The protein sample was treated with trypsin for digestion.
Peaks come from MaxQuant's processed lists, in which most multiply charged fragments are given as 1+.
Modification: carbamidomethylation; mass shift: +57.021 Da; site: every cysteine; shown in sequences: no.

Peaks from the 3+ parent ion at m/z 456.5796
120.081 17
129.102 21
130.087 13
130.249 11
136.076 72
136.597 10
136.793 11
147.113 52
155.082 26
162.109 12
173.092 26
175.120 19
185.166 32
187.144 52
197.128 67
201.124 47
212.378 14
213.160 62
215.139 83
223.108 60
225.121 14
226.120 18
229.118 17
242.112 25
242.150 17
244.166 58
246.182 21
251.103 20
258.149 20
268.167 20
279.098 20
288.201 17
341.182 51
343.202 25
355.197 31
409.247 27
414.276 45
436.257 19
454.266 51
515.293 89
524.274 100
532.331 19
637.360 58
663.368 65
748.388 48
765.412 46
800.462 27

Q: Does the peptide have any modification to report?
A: No.

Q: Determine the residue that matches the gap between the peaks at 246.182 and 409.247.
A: The spacing comes out at 163.065. That corresponds to tyrosine (Y), residue mass 163.063.

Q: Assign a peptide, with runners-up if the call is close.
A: ITASVMQIDYVK, confident

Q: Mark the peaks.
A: y(1) = 147.11, y(2) = 246.18, y(3) = 409.25, y(4) = 524.27, y(5) = 637.36, y(6) = 765.41, b(2) = 215.14, y(1)-H2O = 129.10, y(1)-NH3 = 130.09, y(6)-NH3 = 748.39, b(2)-H2O = 197.13, b(3)-H2O = 268.17, b(4)-H2O = 355.20, b(5)-H2O = 454.27, a(2) = 187.14, TA-H2O internal = 155.08, TA internal = 173.09, ID-CO internal = 201.12, ID internal = 229.12, QI internal = 242.15, DY-CO internal = 251.10, DY internal = 279.10, Imm-Y = 136.08

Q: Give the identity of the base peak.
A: m/z 524.274 is assigned as y(4), that is, the last 4 residues (DYVK), charge 1+.

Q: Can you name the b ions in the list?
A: b2.

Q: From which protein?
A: Trifunctional enzyme subunit alpha, mitochondrial (LOC113493488, A0A7E5VG73, Trichoplusia ni), residues 266 to 277.

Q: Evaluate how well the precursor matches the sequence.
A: Calculated m/z: 456.5795; error: +0.2 ppm.